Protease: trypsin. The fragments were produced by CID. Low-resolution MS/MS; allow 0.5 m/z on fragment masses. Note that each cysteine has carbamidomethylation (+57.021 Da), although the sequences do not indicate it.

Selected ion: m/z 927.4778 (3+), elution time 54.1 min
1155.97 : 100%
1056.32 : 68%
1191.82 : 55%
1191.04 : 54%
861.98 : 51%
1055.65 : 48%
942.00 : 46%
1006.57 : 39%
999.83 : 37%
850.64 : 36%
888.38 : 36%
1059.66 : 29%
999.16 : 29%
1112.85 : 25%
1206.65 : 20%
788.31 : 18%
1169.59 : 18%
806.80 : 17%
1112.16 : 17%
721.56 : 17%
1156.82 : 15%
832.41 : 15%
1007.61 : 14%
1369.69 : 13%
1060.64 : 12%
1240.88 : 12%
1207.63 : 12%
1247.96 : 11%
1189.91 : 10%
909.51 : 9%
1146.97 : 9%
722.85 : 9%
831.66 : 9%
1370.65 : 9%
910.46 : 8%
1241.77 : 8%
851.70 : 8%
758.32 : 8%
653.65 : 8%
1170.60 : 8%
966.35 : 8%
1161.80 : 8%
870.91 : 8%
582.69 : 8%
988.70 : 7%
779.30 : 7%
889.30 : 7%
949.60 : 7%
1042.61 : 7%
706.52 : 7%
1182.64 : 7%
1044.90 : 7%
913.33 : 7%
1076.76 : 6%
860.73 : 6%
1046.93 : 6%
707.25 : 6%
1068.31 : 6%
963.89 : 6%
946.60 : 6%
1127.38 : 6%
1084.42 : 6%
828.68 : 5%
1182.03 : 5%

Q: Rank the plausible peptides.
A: ATNLASILDGYFANGGHHINVNVLNR
Reliability: very strong

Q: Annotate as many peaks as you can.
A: y13++ or b21+++ (722.85); y14++ (758.32); y15++ or b24+++ (831.66); y23+++ (832.41); y18++ (999.16); y19++ (1055.65); y20++ (1112.16); y21++ (1155.97); b23++ (1189.91); y22++ (1191.04); y23++ (1247.96)